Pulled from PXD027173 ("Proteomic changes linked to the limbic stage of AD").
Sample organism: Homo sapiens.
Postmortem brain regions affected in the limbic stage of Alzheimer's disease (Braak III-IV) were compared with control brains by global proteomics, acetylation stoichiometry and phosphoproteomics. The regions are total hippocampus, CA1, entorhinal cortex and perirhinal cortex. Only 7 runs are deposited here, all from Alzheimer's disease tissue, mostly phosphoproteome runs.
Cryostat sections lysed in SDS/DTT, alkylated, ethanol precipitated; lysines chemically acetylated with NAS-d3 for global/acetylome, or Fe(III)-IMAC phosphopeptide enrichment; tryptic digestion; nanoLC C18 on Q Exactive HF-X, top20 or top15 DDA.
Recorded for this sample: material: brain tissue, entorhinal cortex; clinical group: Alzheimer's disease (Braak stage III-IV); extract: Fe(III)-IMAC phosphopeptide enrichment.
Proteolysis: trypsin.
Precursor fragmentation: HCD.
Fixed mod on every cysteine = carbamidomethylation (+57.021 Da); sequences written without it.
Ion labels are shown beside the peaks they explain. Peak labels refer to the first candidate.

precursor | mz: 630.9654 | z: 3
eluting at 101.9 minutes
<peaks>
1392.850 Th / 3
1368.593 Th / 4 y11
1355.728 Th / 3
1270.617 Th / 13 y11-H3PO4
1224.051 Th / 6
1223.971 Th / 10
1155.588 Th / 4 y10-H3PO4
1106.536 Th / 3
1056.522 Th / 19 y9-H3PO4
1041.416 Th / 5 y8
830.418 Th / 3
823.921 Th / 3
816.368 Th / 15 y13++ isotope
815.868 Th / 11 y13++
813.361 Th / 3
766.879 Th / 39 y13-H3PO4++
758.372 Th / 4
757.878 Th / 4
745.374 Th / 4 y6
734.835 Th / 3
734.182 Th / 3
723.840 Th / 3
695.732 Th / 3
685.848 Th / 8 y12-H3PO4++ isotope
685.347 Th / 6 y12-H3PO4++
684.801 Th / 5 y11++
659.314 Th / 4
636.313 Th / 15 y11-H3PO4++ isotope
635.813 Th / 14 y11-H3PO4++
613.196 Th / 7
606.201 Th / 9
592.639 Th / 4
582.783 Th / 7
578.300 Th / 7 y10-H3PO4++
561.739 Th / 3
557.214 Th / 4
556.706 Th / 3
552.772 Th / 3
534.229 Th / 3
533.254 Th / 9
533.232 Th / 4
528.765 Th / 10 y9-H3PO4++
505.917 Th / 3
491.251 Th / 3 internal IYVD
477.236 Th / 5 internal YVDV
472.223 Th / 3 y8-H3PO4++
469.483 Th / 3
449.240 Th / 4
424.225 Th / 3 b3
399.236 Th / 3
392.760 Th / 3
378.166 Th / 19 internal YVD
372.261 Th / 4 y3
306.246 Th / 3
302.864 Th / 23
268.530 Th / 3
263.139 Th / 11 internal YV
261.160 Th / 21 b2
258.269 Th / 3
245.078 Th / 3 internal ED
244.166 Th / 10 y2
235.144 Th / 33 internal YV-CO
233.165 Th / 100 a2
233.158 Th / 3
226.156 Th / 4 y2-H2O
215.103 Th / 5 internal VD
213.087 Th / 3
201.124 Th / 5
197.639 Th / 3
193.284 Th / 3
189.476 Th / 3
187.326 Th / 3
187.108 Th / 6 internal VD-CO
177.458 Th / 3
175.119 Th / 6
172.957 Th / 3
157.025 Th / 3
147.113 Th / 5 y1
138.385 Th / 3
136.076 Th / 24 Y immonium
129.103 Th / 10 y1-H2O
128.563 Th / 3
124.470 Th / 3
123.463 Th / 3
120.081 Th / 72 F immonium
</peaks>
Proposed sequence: FIYVDVLS(+79.97)EDEEKPK
ID confidence: very high, 99%
Chemical formula: C83H128N17O31P
Monoisotopic mass: 1889.8700 Da
Error: +2.3 ppm
Cleavages seen: 8 of 14
Protein's organism: Homo sapiens
Order not shown by the fragments: F1-I2, D5-L7, S8-E9, D10-E12